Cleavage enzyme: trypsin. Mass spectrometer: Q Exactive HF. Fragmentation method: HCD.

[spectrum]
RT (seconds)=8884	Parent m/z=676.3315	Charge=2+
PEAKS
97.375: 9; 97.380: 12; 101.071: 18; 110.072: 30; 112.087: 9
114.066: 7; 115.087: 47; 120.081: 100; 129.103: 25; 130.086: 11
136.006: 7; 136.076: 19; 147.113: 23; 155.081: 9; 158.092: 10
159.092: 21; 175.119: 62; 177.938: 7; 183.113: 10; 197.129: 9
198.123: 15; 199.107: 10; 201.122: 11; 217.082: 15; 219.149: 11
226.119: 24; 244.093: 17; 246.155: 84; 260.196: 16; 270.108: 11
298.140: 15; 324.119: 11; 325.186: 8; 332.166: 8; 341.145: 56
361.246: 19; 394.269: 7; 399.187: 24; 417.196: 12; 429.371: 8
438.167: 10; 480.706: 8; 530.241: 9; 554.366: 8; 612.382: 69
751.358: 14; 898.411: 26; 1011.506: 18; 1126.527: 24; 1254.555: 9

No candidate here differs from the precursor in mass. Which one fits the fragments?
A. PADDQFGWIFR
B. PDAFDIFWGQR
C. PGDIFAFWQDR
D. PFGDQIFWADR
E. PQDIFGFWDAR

Pick E, PQDIFGFWDAR. Matched b and y fragment ions: 1 for A, 1 for B, 4 for C, 1 for D and 8 for E.

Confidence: 99%
Peak assignments:
mz,ion
101.071,immonium Q
112.087,immonium R-NH3
120.081,immonium F
158.092,y1-NH3+
159.092,immonium W
175.119,y1+
198.123,a2+
226.119,b2+
244.093,QD internal
246.155,y2+
324.119,b3-NH3+
341.145,b3+
530.241,y4-NH3+
751.358,y6+
898.411,y7+
1011.506,y8+
1126.527,y9+